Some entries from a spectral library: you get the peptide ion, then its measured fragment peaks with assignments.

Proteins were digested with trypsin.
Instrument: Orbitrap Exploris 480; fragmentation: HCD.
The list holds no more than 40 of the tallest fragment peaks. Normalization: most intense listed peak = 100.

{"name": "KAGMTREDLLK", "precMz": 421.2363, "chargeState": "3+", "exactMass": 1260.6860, "ions": [[101.071, 8], [104.053, 10, "imm. M"], [120.081, 10, "b3-18^2"], [129.102, 100, "y1-18"], [130.086, 31, "y1-17"], [136.076, 28], [147.113, 56, "y1"], [155.118, 6], [175.119, 13], [183.113, 6, "b2-17"], [247.107, 17], [260.197, 6, "y2"], [272.172, 13], [373.282, 6, "y3"], [400.219, 6], [403.214, 11], [414.531, 11], [414.865, 17], [415.561, 52, "precursor-17^3"], [434.217, 13], [436.701, 25, "b8-17^2"], [445.214, 22, "b8^2"], [484.739, 17], [487.758, 6], [493.243, 10, "b9-17^2"], [501.756, 14, "b9^2"], [518.239, 18, "internal MTRE"], [519.246, 22], [531.784, 26, "y9^2"], [544.303, 10], [549.785, 6, "b10-17^2"], [558.297, 8, "b10^2"], [567.304, 74, "y10^2"], [646.338, 6], [647.339, 6], [761.328, 15], [803.374, 6], [874.405, 18], [916.462, 9], [987.491, 18]]}
Certainty: 0.99

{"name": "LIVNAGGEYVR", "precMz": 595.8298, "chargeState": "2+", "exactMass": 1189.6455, "ions": [[101.071, 10], [102.055, 16, "imm. E"], [104.053, 10], [110.071, 20], [120.081, 42], [129.102, 79], [130.086, 19], [136.076, 31, "imm. Y"], [147.113, 40], [158.092, 11, "y1-17"], [169.097, 10], [169.133, 59], [175.119, 20, "y1"], [185.128, 12], [185.164, 11], [186.088, 12, "internal NA"], [197.128, 15], [199.180, 93, "a2"], [200.139, 11], [214.119, 15, "internal VN"], [217.137, 23], [219.149, 24], [227.175, 64, "b2"], [233.164, 14], [247.144, 10], [261.159, 10], [419.257, 10], [531.254, 15], [573.327, 19], [576.336, 12], [623.314, 12, "y5"], [673.377, 47], [680.336, 57, "y6"], [700.425, 14], [751.373, 47, "y7"], [837.500, 14], [865.416, 91, "y8"], [944.462, 17], [947.468, 16], [964.484, 100, "y9"]]}
Certainty: 0.99

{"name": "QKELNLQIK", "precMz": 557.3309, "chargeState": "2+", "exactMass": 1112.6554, "ions": [[101.071, 14, "a1"], [110.071, 36], [120.081, 11], [129.102, 100, "y1-18"], [130.086, 15, "y1-17"], [136.076, 36], [147.113, 32, "y1"], [175.119, 15], [207.113, 9], [235.109, 7], [237.123, 20], [239.114, 26], [239.150, 16, "b2-18"], [240.135, 18, "b2-17"], [260.197, 14, "y2"], [369.176, 9, "b3-17"], [371.237, 11], [501.344, 8, "y4"], [516.236, 7], [525.240, 9], [540.317, 8], [548.332, 74, "precursor-18^2"], [548.827, 74, "precursor-17^2"], [615.383, 16, "y5"], [637.316, 14], [639.798, 49], [653.306, 10], [703.845, 25], [728.467, 17, "y6"], [761.419, 15], [781.365, 9], [836.472, 10], [837.459, 7], [857.510, 38, "y7"], [874.500, 21], [875.525, 10], [879.433, 7], [885.410, 14], [912.425, 7], [984.477, 7]]}
Certainty: 0.90

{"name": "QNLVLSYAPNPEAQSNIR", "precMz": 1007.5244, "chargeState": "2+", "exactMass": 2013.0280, "ions": [[111.953, 4], [125.065, 5], [175.119, 5, "y1"], [201.123, 4, "internal LS"], [226.082, 4, "b2-17"], [228.134, 4, "internal NL"], [243.108, 17, "b2"], [327.204, 6, "internal NLV"], [338.183, 6, "b3-18"], [339.166, 10, "b3-17"], [356.193, 31, "b3"], [410.240, 7], [437.252, 6, "b4-18"], [438.234, 17, "b4-17"], [455.262, 18, "b4"], [489.277, 4, "y4"], [551.320, 8, "b5-17"], [568.346, 6, "b5"], [588.280, 4], [617.335, 4, "y5"], [655.379, 4, "b6"], [687.344, 4], [688.372, 7, "y6"], [841.441, 5], [845.461, 5], [845.964, 6], [871.469, 4, "b8-18"], [872.459, 4, "b8-17"], [889.479, 6, "b8"], [914.465, 15, "y8"], [989.538, 5], [990.490, 5], [998.518, 15, "precursor-18^2"], [1125.564, 100, "y10"], [1196.601, 48, "y11"], [1359.666, 22, "y12"], [1446.699, 44, "y13"], [1559.782, 36, "y14"], [1658.859, 10, "y15"], [1659.820, 6]]}
Certainty: 0.99